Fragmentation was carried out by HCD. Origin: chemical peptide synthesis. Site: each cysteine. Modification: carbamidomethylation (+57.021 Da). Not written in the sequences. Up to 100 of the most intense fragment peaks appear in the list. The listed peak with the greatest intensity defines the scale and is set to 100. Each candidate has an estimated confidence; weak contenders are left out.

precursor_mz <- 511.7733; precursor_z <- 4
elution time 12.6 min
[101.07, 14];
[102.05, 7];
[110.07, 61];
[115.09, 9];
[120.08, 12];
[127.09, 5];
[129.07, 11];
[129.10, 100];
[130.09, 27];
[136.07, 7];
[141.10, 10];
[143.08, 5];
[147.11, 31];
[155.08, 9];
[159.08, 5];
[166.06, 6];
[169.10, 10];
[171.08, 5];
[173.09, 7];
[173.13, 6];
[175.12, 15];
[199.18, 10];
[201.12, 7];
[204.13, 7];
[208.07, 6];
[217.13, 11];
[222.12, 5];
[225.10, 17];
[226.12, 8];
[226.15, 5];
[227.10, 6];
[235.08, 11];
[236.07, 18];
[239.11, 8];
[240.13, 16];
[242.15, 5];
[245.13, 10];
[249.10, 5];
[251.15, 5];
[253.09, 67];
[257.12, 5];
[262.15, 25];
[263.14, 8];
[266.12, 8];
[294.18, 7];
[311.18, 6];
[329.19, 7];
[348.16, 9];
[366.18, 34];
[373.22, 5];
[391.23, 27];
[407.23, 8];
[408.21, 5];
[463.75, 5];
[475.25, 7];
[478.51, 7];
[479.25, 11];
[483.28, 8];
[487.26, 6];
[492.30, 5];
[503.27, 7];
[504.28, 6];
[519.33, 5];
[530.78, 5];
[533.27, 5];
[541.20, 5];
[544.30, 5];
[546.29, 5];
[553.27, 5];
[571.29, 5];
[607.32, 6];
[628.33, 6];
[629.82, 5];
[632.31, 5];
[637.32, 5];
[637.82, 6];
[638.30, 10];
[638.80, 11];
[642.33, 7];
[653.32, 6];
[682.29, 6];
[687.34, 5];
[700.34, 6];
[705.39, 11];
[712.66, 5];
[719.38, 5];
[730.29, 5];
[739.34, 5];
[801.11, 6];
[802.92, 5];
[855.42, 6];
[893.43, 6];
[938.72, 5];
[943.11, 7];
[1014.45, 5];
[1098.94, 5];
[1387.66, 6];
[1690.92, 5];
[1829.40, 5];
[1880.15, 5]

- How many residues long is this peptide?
  Number of residues: 17.

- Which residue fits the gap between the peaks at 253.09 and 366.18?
  The gap equals 113.09 and corresponds to leucine or isoleucine (L/I), which has a residue mass of 113.08.

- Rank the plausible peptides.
  DHLIQHQKTHTGEKPFK [0.99]

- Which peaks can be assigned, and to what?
  101.07 → Imm-Q
102.05 → Imm-E
110.07 → Imm-H
120.08 → Imm-F
129.10 → y1-H2O
130.09 → y1-NH3
147.11 → y1
225.10 → a2
235.08 → b2-H2O
240.13 → b4²⁺
253.09 → b2
294.18 → y2
348.16 → b3-H2O
366.18 → b3
373.22 → y3-H2O
391.23 → y3
519.33 → y4
607.32 → b5
705.39 → y6
719.38 → y12²⁺
855.42 → b7-NH3

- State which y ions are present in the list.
  y1, y2, y3, y4, y6 and y12.